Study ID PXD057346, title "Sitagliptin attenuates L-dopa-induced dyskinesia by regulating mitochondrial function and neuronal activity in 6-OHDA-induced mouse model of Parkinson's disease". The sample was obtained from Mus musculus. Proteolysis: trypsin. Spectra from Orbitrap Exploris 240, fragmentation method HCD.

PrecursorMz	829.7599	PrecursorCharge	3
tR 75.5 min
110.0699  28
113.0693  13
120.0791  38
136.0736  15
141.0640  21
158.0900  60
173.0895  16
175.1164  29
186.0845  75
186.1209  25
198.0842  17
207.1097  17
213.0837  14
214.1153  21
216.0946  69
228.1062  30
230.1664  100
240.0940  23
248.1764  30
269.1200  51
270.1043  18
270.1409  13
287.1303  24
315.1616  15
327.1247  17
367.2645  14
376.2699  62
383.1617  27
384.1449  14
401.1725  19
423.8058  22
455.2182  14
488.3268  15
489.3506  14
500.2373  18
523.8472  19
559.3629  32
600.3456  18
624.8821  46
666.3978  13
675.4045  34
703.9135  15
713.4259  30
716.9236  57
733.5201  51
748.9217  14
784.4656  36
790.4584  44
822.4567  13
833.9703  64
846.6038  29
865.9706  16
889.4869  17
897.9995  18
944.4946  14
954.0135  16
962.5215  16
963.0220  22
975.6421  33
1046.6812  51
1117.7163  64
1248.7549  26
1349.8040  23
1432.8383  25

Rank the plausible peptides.
NATNVEQSFM[Oxidation]TMAAEIK[TMT6plex]K[TMT6plex] (confidence 99%)

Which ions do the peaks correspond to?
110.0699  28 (unassigned)
113.0693  13 (unassigned)
120.0791  38 (imm. F)
136.0736  15 (unassigned)
141.0640  21 (unassigned)
158.0900  60 (a2)
173.0895  16 (internal-AT)
175.1164  29 (unassigned)
186.0845  75 (b2)
186.1209  25 (internal-NV-CO)
198.0842  17 (internal-TN-H2O)
207.1097  17 (unassigned)
213.0837  14 (unassigned)
214.1153  21 (internal-NV)
216.0946  69 (internal-TN)
228.1062  30 (unassigned)
230.1664  100 (cleaved tag)
240.0940  23 (unassigned)
248.1764  30 (unassigned)
269.1200  51 (b3-H2O)
270.1043  18 (b3-NH3)
270.1409  13 (unassigned)
287.1303  24 (b3)
315.1616  15 (internal-TNV)
327.1247  17 (unassigned)
367.2645  14 (y2++)
376.2699  62 (y1)
383.1617  27 (b4-H2O)
384.1449  14 (b4-NH3)
401.1725  19 (b4)
423.8058  22 (y3++)
455.2182  14 (unassigned)
488.3268  15 (y4++)
489.3506  14 (unassigned)
500.2373  18 (b5)
523.8472  19 (y5++)
559.3629  32 (y6++)
600.3456  18 (unassigned)
624.8821  46 (y7++)
666.3978  13 (y8-H2O++)
675.4045  34 (y8++)
703.9135  15 (unassigned)
713.4259  30 (unassigned)
716.9236  57 (y9-CH4SO++)
733.5201  51 (y2)
748.9217  14 (y9++)
784.4656  36 (unassigned)
790.4584  44 (y10-CH4SO++)
822.4567  13 (y10++)
833.9703  64 (y11-CH4SO++)
846.6038  29 (y3)
865.9706  16 (y11++)
889.4869  17 (unassigned)
897.9995  18 (unassigned)
944.4946  14 (unassigned)
954.0135  16 (unassigned)
962.5215  16 (unassigned)
963.0220  22 (unassigned)
975.6421  33 (y4)
1046.6812  51 (y5)
1117.7163  64 (y6)
1248.7549  26 (y7)
1349.8040  23 (y8)
1432.8383  25 (y9-CH4SO)

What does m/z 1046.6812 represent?
Assignment for m/z 1046.6812: y5, i.e. the last 5 residues (AEIKK), charge 1+.

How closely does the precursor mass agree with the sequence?
Using the theoretical m/z of 829.7711, one obtains an error of -13.5 ppm.

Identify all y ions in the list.
y1, y2, y3, y4, y5, y6, y7, y8, y9, y10 and y11.